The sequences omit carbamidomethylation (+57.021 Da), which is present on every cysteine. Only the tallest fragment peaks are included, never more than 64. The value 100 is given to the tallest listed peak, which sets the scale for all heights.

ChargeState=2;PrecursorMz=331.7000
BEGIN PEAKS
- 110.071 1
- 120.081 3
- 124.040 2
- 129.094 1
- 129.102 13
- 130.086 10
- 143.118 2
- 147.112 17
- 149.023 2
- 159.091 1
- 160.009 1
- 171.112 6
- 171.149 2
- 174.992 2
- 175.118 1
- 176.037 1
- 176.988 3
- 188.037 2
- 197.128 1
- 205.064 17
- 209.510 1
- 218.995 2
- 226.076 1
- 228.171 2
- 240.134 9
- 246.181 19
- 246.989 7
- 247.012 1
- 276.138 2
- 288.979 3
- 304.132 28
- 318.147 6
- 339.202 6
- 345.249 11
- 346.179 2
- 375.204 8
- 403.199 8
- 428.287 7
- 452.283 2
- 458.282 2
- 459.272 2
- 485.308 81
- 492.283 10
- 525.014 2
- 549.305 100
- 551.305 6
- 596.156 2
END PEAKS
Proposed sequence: IGM[+15.9949]VVK
P(correct): 99%
Mods: oxidation on M3 | Chemical formula: C29H55N7O8S | Cleavages seen: 5 of 5 | Residues whose order the peaks leave open: none
Matched peaks: 129.102 = y1-H2O | 130.086 = y1-NH3 | 143.118 = a2 | 147.112 = y1 | 171.112 = b2 | 205.064 = GM[+15.9949] internal | 228.171 = y2-H2O | 246.181 = y2 | 304.132 = GM[+15.9949]V internal | 318.147 = b3 | 345.249 = y3 | 346.179 = M[+15.9949]VV internal | 403.199 = GM[+15.9949]VV internal | 428.287 = y4-CH4SO | 452.283 = b5-CH4SO | 485.308 = y5-CH4SO | 492.283 = y4 | 549.305 = y5

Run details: This one is from Homo sapiens. The digestion used trypsin. The peptide ions were fragmented by HCD.